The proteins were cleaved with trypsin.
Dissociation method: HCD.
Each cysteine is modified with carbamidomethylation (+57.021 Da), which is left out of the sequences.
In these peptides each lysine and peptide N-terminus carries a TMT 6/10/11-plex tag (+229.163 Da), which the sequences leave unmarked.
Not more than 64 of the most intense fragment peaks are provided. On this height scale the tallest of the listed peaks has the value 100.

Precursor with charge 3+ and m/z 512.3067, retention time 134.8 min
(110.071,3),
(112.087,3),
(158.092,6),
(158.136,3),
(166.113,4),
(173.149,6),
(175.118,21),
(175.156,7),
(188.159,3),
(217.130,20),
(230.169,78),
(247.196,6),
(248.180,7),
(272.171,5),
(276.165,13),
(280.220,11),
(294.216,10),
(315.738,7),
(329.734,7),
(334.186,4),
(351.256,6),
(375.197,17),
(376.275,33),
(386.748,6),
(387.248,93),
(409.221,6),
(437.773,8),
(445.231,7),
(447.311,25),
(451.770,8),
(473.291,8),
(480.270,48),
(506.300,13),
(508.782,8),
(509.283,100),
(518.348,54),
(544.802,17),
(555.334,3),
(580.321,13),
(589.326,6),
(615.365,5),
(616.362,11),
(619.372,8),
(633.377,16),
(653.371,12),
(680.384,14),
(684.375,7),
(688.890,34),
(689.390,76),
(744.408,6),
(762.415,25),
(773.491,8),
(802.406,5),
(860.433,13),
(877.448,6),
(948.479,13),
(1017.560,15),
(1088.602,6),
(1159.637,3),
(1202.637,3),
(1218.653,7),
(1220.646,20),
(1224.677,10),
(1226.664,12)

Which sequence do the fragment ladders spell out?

From precursor m/z 512.3067 and charge 3+, the neutral mass comes to 1533.898 Da.

y series (read from the C-terminus; start 19.018, water plus a proton):
y1 376.275: +357.257 = K(+229.16)
y2 447.311: +71.036 = A
y3 518.348: +71.037 = A
y4 633.377: +115.029 = D
y5 762.415: +129.038 = E
y6 877.448: +115.033 = D
y7 948.479: +71.031 = A
Last y ion to whole peptide (MH+): 586.43 = K(+229.16) with the terminal +229.16

From a start of one proton (1.007), the b ions read from the N-terminal end:
b(n) 773.491: +772.484 = a gap consistent with K(+229.16) + W, after taking off the terminal +229.16
b(n) 1017.560: +244.069 = a gap consistent with D + E, or M(+15.99) + P
b(n) 1088.602: +71.042 = A
b(n) 1159.637: +71.035 = A
Last b -> MH+ - H2O (whole peptide): 357.26 = K(+229.16)

The match is the peptide KADEDAAK. Its calculated mass is 1533.897 Da.

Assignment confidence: 0.99
Ions assigned: {"230.169": "whole tag", "294.216": "b1^2+", "329.734": "b2^2+", "376.275": "y1", "387.248": "b3^2+", "447.311": "y2", "451.770": "b4^2+", "506.300": "precursor-H2O^3+", "509.283": "b5^2+", "518.348": "y3", "544.802": "b6^2+", "580.321": "b7^2+", "615.365": "y4-H2O", "633.377": "y4", "744.408": "y5-H2O", "762.415": "y5", "773.491": "b3", "877.448": "y6", "948.479": "y7", "1017.560": "b5", "1088.602": "b6", "1159.637": "b7"}